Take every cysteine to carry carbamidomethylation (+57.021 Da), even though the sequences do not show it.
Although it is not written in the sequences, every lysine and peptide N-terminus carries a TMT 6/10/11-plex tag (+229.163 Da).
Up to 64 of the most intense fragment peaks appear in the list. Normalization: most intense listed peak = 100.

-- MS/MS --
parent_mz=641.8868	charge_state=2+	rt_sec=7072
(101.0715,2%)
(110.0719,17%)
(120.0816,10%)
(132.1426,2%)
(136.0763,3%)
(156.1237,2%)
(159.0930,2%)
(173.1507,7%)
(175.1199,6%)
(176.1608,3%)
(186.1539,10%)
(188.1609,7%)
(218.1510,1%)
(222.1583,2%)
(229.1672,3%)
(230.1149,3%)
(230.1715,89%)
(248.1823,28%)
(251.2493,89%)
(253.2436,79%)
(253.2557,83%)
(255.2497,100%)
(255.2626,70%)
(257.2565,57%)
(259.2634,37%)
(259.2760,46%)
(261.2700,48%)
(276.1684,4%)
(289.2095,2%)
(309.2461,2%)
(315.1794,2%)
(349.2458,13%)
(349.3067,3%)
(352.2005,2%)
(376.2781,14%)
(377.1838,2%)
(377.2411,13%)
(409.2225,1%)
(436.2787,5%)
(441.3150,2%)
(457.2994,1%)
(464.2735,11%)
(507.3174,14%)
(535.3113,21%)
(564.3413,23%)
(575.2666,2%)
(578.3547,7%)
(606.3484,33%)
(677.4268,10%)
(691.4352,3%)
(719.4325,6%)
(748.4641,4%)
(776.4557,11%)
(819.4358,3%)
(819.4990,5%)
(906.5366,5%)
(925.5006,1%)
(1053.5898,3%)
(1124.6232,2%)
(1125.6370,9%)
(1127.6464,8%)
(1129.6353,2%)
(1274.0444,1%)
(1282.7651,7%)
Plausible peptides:
  FSAAIGMK - 99%
Chemical formula: C53[13C]8H101N11[15N]2O14S | Calculated mass: 1281.7521 Da | Share of listed intensity explained: 29% | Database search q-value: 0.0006 | Protein match: Phosphoinositide phospholipase C (MGAL_10B037915, A0A8B6FRC2) | Protein positions: 485-492
Ions assigned:
  376.2781 y1
  507.3174 y2
  564.3413 y3
  677.4268 y4
  748.4641 y5
  819.4990 y6
  906.5366 y7
  377.2411 b1
  464.2735 b2
  535.3113 b3
  606.3484 b4
  719.4325 b5
  776.4557 b6
  349.2458 a1
  436.2787 a2
  578.3547 a4
  691.4352 a5
  1282.7651 p
  120.0816 immonium F
  230.1715 intact tag

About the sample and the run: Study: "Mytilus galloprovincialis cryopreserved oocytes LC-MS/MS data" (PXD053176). Sampled organism(s): Mytilus galloprovincialis. Sample conditions: material: oocytes; multiplexed conditions: seawater control, DMSO 1.5 M, ethylene glycol 1.5 M, each cryoprotectant with flash freezing or monitored slow freezing; fraction: 8. The peptides result from digestion with trypsin. Mass spectrometer used: LTQ Orbitrap Elite.